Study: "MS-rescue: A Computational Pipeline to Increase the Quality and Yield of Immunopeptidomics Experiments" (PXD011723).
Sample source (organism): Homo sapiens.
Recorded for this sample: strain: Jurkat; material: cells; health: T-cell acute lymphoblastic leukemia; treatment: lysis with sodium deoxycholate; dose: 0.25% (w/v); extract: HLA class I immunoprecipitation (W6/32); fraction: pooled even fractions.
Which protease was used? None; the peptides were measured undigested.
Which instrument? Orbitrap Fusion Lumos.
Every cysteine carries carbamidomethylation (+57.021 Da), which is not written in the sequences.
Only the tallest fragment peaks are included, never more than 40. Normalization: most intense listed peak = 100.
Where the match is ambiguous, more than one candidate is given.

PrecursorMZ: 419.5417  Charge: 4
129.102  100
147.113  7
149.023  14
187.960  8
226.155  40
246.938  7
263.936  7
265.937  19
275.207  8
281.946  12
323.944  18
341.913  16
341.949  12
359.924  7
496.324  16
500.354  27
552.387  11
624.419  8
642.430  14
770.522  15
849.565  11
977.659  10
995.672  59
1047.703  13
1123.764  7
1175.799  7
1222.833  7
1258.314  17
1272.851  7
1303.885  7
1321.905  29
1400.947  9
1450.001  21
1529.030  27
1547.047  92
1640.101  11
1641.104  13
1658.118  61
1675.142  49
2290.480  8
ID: KPKVVKPKKAAPKKK
Estimated probability: 99%
Alternatives: none
Modified residues: none
Theoretical neutral mass: 1674.1396 Da
Precursor error: -1.1 ppm
Cleavages seen: 12 of 14
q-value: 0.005
Order taken from the database: P7-K8
Explained peaks: {"y1": 147.113, "y2": 275.207, "y4": 500.354, "y6": 642.430, "y7": 770.522, "y9": 995.672, "y10": 1123.764, "y11": 1222.833, "y12": 1321.905, "y13": 1450.001, "y14": 1547.047, "b2": 226.155, "b5": 552.387, "b11": 1175.799, "b12": 1272.851, "b13": 1400.947, "b14": 1529.030, "y1-H2O": 129.102, "precursor": 1675.142, "internal-PKKAA": 496.324}